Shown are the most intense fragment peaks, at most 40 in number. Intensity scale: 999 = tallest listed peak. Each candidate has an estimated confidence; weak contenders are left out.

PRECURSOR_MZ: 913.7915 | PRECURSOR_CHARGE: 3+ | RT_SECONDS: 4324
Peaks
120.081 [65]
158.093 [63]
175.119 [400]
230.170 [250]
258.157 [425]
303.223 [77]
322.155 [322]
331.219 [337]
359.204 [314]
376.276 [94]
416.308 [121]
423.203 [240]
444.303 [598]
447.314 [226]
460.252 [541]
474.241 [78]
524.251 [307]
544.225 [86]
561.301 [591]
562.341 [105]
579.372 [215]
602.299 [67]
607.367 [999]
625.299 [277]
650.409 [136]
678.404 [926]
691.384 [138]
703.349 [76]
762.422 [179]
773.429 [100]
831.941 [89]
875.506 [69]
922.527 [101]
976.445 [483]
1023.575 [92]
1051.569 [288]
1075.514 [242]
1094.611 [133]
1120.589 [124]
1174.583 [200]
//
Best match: (tmt)-EDQTASDVVPTSEEFLAEDAK(tmt)
How sure: confident, 99%
Next best: none
Modified residues: a TMT 6/10/11-plex tag on the N-terminus and a TMT 6/10/11-plex tag on K21; Matched intensity: 26%; Backbone bonds with an ion: 12 of 20; Observed mass: 2738.353 Da; Order taken from the database: E1-D2, A5-D7, P10-F15
Ions assigned:
120.081 imm(F)
230.170 whole tag
331.219 a1
376.276 y1
447.314 y2
474.241 b2
544.225 internal-PTSEE
562.341 y3
602.299 b3
691.384 y4
703.349 b4
762.422 y5
875.506 y6
976.445 b7
1075.514 b8
1174.583 b9

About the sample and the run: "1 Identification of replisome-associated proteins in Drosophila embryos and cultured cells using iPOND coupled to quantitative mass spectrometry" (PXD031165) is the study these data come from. Taxon: Drosophila melanogaster. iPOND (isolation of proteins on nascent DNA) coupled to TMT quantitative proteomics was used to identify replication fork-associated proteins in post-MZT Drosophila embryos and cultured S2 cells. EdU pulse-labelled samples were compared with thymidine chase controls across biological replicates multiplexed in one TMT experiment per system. Conditions of this sample: extract: iPOND streptavidin pull-down of EdU-labelled nascent chromatin; multiplexed conditions: EdU pulse and thymidine chase replicates. The digest was prepared with trypsin. Fragment ions were generated by HCD.